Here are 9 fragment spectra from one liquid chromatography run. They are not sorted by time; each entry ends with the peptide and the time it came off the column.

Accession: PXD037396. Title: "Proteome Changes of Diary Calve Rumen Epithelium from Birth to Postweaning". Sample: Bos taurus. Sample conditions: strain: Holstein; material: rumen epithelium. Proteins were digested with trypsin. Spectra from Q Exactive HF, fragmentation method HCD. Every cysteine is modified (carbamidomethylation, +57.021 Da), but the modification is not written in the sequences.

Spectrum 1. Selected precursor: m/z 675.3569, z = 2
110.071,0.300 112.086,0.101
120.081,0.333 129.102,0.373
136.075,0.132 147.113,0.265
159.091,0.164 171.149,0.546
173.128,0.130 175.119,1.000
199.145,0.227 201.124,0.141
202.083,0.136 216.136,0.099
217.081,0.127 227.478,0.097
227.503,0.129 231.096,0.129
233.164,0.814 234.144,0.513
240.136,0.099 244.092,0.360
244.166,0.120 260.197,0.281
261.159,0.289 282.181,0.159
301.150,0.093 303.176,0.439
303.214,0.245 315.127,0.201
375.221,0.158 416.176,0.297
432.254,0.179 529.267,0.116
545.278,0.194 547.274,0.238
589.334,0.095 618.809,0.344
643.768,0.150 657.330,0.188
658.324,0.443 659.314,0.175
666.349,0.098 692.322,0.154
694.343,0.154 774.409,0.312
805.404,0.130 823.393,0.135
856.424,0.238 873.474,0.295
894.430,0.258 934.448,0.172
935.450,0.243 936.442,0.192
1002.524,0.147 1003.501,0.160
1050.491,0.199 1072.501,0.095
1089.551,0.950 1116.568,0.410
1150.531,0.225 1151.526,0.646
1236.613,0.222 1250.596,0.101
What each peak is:
| m/z | ion |
|---|---|
| 147.113 | y(1)+ |
| 234.144 | y(2)+ |
| 547.274 | y(5)+ |
| 774.409 | y(7)+ |
| 873.474 | y(8)+ |
| 1002.524 | y(9)+ |
| 1089.551 | y(10)+ |
| 545.278 | y(10)++ |
| 1236.613 | y(11)+ |
| 618.809 | y(11)++ |
| 261.159 | b(2)+ |
| 1116.568 | b(10)+ |
| 129.102 | y(1)-H2O+ |
| 216.136 | y(2)-H2O+ |
| 529.267 | y(5)-H2O+ |
| 233.164 | a(2)+ |
| 666.349 | p-H2O++ |
| 112.086 | immonium R-NH3 |
| 120.081 | immonium F |
Likeliest peptide: LFSEVARPTDSK [0.99]
Recorded at 19.0 min

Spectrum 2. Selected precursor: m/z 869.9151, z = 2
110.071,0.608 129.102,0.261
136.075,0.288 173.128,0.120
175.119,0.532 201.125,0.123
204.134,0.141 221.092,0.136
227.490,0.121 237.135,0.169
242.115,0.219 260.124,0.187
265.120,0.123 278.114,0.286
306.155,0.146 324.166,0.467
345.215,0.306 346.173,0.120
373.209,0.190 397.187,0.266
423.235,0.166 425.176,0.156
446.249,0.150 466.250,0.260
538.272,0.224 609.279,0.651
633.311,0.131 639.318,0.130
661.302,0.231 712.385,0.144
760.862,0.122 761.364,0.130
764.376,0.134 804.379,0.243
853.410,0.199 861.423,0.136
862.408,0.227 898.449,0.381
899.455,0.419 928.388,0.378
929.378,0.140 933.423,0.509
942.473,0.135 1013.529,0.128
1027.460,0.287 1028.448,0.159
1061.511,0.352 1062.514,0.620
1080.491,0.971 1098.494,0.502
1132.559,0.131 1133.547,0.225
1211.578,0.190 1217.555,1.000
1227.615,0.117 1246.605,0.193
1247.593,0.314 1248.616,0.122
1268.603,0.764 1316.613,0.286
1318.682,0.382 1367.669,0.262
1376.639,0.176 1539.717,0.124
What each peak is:
| m/z | ion |
|---|---|
| 175.119 | y(1)+ |
| 466.250 | y(4)+ |
| 712.385 | y(6)+ |
| 898.449 | y(8)+ |
| 1061.511 | y(9)+ |
| 1132.559 | y(10)+ |
| 1246.605 | y(11)+ |
| 201.125 | b(2)+ |
| 760.862 | y(13)-H2O++ |
| 346.173 | b(3)-H2O+ |
| 173.128 | a(2)+ |
| 110.071 | immonium H |
| 136.075 | immonium Y |
| 761.364 | y(13)-H2O++ iso1 |
| 899.455 | y(8)+ iso1 |
Likeliest peptide: VTYENAYGEFVGPHR [0.99]
Recorded at 33.7 min

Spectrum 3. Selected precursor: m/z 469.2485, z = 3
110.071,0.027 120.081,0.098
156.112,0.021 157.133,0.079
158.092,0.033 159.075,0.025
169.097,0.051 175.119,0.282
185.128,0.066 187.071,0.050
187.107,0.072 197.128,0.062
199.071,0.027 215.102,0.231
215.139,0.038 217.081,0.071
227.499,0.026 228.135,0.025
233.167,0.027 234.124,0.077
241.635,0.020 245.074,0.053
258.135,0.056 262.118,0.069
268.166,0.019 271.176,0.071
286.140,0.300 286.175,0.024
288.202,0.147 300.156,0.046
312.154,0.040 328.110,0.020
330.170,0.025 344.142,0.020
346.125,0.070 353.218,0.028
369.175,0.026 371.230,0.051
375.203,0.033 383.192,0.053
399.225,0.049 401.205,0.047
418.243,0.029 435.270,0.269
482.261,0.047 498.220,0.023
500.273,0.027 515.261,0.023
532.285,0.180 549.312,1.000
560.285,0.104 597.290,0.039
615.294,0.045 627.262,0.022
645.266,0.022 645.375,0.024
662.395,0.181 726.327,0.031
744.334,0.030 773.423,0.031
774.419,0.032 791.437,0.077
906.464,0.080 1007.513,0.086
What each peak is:
| m/z | ion |
|---|---|
| 175.119 | y(1)+ |
| 288.202 | y(2)+ |
| 435.270 | y(3)+ |
| 549.312 | y(4)+ |
| 662.395 | y(5)+ |
| 791.437 | y(6)+ |
| 906.464 | y(7)+ |
| 1007.513 | y(8)+ |
| 215.102 | b(2)+ |
| 286.140 | b(3)+ |
| 399.225 | b(4)+ |
| 500.273 | b(5)+ |
| 615.294 | b(6)+ |
| 744.334 | b(7)+ |
| 158.092 | y(1)-NH3+ |
| 271.176 | y(2)-NH3+ |
| 418.243 | y(3)-NH3+ |
| 532.285 | y(4)-NH3+ |
| 645.375 | y(5)-NH3+ |
| 773.423 | y(6)-H2O+ |
| 774.419 | y(6)-NH3+ |
| 482.261 | b(5)-H2O+ |
| 597.290 | b(6)-H2O+ |
| 726.327 | b(7)-H2O+ |
| 187.107 | a(2)+ |
| 371.230 | a(4)+ |
| 157.133 | int AL-CO |
| 159.075 | int DA-CO |
| 185.128 | int AL |
| 187.071 | int DA |
| 197.128 | int LT-H2O |
| 199.071 | int TD-H2O |
| 215.139 | int LT |
| 217.081 | int TD |
| 228.135 | int IN |
| 234.124 | int NF-CO |
| 245.074 | int DE |
| 262.118 | int NF |
| 268.166 | int ALT-H2O |
| 286.175 | int ALT |
| 300.156 | int DAL |
| 328.110 | int TDE-H2O |
| 346.125 | int TDE |
| 375.203 | int INF |
| 401.205 | int DALT |
| 120.081 | immonium F |
Likeliest peptide: VDALTDEINFLR [0.99]
Recorded at 52.7 min

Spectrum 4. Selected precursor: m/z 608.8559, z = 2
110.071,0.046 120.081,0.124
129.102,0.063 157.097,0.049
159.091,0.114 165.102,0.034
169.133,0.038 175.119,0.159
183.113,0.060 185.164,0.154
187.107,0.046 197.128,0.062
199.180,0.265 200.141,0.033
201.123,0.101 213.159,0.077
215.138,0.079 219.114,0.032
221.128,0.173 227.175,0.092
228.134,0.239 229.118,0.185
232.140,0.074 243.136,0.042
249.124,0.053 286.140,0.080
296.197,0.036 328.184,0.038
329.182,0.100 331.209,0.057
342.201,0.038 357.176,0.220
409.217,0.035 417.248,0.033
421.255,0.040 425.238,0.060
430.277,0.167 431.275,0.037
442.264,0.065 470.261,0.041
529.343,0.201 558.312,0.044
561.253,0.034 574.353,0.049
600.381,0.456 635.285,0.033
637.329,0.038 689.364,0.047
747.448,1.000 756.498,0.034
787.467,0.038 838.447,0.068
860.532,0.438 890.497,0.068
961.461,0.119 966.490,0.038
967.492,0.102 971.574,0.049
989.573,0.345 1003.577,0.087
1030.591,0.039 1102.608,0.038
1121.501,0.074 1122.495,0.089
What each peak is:
| m/z | ion |
|---|---|
| 175.119 | y(1)+ |
| 232.140 | y(2)+ |
| 331.209 | y(3)+ |
| 430.277 | y(4)+ |
| 529.343 | y(5)+ |
| 600.381 | y(6)+ |
| 747.448 | y(7)+ |
| 860.532 | y(8)+ |
| 989.573 | y(9)+ |
| 228.134 | b(3)+ |
| 357.176 | b(4)+ |
| 470.261 | b(5)+ |
| 971.574 | y(9)-H2O+ |
| 200.141 | a(3)+ |
| 329.182 | a(4)+ |
| 442.264 | a(5)+ |
| 129.102 | int GV-CO |
| 157.097 | int GV |
| 201.123 | int VE-CO |
| 215.138 | int EI-CO |
| 219.114 | int FA |
| 229.118 | int VE |
| 243.136 | int EI |
| 286.140 | int GVE |
| 342.201 | int VEI |
| 417.248 | int FAVV |
| 120.081 | immonium F |
Likeliest peptide: AGVEIFAVVVGR [0.99]
Recorded at 53.0 min

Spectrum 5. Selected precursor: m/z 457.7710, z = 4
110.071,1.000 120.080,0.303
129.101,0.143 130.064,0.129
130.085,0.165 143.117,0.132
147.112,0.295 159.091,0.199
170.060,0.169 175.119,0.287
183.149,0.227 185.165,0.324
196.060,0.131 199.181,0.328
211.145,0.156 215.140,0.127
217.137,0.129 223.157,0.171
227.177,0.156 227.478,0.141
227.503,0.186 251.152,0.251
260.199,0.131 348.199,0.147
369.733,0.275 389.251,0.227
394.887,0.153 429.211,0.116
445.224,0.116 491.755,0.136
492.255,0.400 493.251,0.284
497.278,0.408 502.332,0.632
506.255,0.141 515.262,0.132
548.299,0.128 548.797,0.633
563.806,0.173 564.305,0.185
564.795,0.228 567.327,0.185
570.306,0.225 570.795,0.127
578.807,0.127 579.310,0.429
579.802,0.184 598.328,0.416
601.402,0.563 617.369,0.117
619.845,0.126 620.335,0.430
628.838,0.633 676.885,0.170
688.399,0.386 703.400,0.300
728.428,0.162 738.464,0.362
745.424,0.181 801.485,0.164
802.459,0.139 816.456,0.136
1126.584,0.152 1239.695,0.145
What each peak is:
| m/z | ion |
|---|---|
| 175.119 | y(1)+ |
| 389.251 | y(3)+ |
| 502.332 | y(4)+ |
| 601.402 | y(5)+ |
| 738.464 | y(6)+ |
| 369.733 | y(6)++ |
| 1126.584 | y(9)+ |
| 563.806 | y(9)++ |
| 1239.695 | y(10)+ |
| 620.335 | y(10)++ |
| 676.885 | y(11)++ |
| 745.424 | y(12)++ |
| 497.278 | y(12)+++ |
| 567.327 | y(14)+++ |
| 110.071 | immonium H |
| 564.305 | y(9)++ iso1 |
Likeliest peptide: KPLHLLDCIHVLLTR [0.99]
Recorded at 50.8 min

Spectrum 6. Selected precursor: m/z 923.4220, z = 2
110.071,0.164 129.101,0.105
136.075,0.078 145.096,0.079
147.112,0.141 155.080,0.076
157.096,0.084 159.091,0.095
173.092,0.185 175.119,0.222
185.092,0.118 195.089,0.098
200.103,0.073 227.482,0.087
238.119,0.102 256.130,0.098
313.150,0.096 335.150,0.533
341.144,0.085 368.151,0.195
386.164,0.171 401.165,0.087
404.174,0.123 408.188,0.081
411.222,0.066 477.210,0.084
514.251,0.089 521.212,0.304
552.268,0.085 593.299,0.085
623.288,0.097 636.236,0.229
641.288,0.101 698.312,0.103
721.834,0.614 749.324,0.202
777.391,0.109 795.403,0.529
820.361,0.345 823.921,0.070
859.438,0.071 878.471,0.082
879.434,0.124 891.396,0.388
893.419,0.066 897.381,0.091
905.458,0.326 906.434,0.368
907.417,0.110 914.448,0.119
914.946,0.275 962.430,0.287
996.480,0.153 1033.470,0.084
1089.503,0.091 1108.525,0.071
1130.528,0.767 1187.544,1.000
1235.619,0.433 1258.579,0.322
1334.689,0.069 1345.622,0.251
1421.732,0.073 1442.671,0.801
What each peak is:
| m/z | ion |
|---|---|
| 175.119 | y(1)+ |
| 335.150 | y(2)+ |
| 521.212 | y(4)+ |
| 636.236 | y(5)+ |
| 749.324 | y(6)+ |
| 820.361 | y(7)+ |
| 891.396 | y(8)+ |
| 962.430 | y(9)+ |
| 1033.470 | y(10)+ |
| 1130.528 | y(11)+ |
| 1187.544 | y(12)+ |
| 1258.579 | y(13)+ |
| 1345.622 | y(14)+ |
| 1442.671 | y(15)+ |
| 721.834 | y(15)++ |
| 173.092 | b(2)+ |
| 404.174 | b(5)+ |
| 155.080 | b(2)-H2O+ |
| 386.164 | b(5)-H2O+ |
| 641.288 | b(8)-H2O+ |
| 698.312 | b(9)-H2O+ |
| 145.096 | a(2)+ |
| 157.096 | int SP-CO |
| 185.092 | int SP |
| 238.119 | int PSA-H2O |
| 256.130 | int PSA |
| 313.150 | int PSAG |
Likeliest peptide: TASGSPSAGPAAAALDADCR [0.99]
Recorded at 26.5 min

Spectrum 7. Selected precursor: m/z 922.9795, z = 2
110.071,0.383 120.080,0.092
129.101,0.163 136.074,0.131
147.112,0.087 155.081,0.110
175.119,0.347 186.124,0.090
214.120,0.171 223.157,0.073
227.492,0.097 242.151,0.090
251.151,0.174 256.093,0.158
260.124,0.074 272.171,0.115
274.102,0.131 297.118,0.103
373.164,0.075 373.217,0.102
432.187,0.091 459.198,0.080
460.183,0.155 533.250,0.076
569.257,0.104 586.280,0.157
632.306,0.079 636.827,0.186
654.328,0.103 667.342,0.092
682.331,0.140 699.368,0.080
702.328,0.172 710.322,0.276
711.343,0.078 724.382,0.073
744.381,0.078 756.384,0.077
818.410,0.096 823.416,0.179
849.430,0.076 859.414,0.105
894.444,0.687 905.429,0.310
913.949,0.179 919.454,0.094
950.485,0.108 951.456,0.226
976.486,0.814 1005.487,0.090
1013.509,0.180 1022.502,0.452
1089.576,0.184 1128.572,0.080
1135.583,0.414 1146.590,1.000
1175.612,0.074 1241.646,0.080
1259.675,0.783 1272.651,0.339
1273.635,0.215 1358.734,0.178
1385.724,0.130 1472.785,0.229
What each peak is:
| m/z | ion |
|---|---|
| 175.119 | y(1)+ |
| 272.171 | y(2)+ |
| 533.250 | y(4)+ |
| 632.306 | y(5)+ |
| 818.410 | y(7)+ |
| 919.454 | y(8)+ |
| 976.486 | y(9)+ |
| 1089.576 | y(10)+ |
| 1146.590 | y(11)+ |
| 1259.675 | y(12)+ |
| 1358.734 | y(13)+ |
| 1472.785 | y(14)+ |
| 274.102 | b(3)+ |
| 586.280 | b(6)+ |
| 699.368 | b(7)+ |
| 756.384 | b(8)+ |
| 1128.572 | y(11)-H2O+ |
| 1241.646 | y(12)-H2O+ |
| 256.093 | b(3)-H2O+ |
| 569.257 | b(6)-NH3+ |
| 682.331 | b(7)-NH3+ |
| 186.124 | int VN-CO |
| 214.120 | int VN |
Likeliest peptide: GSEVNVIGIGTSVVTCPR [0.99]
Recorded at 46.6 min

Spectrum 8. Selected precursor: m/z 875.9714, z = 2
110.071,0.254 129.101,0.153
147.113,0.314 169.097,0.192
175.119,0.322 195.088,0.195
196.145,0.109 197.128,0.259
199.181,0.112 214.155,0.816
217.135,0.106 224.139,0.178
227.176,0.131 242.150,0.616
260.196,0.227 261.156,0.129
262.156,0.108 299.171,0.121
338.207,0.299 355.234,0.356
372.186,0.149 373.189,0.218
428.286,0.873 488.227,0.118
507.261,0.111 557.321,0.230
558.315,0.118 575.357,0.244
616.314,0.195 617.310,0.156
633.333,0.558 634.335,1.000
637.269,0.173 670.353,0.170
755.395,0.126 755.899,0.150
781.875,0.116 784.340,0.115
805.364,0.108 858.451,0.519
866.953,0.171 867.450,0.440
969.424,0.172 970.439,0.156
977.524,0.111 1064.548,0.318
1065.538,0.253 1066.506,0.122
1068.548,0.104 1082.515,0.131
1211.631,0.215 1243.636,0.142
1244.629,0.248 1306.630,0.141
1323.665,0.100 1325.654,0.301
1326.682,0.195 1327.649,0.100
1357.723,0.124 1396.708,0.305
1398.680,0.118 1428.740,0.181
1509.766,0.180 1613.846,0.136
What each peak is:
| m/z | ion |
|---|---|
| 147.113 | y(1)+ |
| 260.196 | y(2)+ |
| 428.286 | y(4)+ |
| 575.357 | y(5)+ |
| 977.524 | y(8)+ |
| 1064.548 | y(9)+ |
| 1211.631 | y(10)+ |
| 1325.654 | y(11)+ |
| 1396.708 | y(12)+ |
| 1509.766 | y(13)+ |
| 755.395 | y(13)++ |
| 242.150 | b(2)+ |
| 355.234 | b(3)+ |
| 1323.665 | b(11)+ |
| 129.101 | y(1)-H2O+ |
| 224.139 | b(2)-H2O+ |
| 338.207 | b(3)-NH3+ |
| 670.353 | b(6)-NH3+ |
| 1306.630 | b(11)-NH3+ |
| 214.155 | a(2)+ |
| 866.953 | p-H2O++ |
| 867.450 | p-NH3++ |
| 169.097 | int PA |
| 199.181 | int LL-CO |
| 227.176 | int LL |
| 299.171 | int LAN |
| 755.899 | y(13)++ iso1 |
Likeliest peptide: QLLANFSCNKFPAIK [0.99]
Recorded at 43.3 min

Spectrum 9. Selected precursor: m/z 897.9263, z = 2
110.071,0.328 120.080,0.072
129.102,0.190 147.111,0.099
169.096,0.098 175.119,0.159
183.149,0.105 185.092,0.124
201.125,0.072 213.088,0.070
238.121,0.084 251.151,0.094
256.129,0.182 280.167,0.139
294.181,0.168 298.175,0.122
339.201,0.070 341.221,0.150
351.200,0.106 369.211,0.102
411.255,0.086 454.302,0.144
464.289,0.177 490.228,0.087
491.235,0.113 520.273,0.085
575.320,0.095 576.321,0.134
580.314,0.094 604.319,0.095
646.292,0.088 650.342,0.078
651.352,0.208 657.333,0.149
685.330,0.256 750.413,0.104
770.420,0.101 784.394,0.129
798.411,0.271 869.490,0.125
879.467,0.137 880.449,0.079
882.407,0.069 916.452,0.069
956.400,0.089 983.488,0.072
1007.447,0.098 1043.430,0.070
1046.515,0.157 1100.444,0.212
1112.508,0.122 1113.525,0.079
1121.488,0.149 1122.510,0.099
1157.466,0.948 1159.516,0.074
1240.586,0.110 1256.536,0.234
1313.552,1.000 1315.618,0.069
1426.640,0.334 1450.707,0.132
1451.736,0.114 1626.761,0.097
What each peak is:
| m/z | ion |
|---|---|
| 175.119 | y(1)+ |
| 956.400 | y(9)+ |
| 1043.430 | y(10)+ |
| 1100.444 | y(11)+ |
| 1157.466 | y(12)+ |
| 1256.536 | y(13)+ |
| 1313.552 | y(14)+ |
| 1426.640 | y(15)+ |
| 1626.761 | y(17)+ |
| 169.096 | b(2)+ |
| 256.129 | b(3)+ |
| 369.211 | b(4)+ |
| 238.121 | b(3)-H2O+ |
| 351.200 | b(4)-H2O+ |
| 464.289 | b(5)-H2O+ |
| 341.221 | a(4)+ |
| 280.167 | int PSL-H2O |
| 298.175 | int PSL |
Likeliest peptide: APSLLGVGGSGNMSMSSSR [0.99]
Recorded at 37.5 min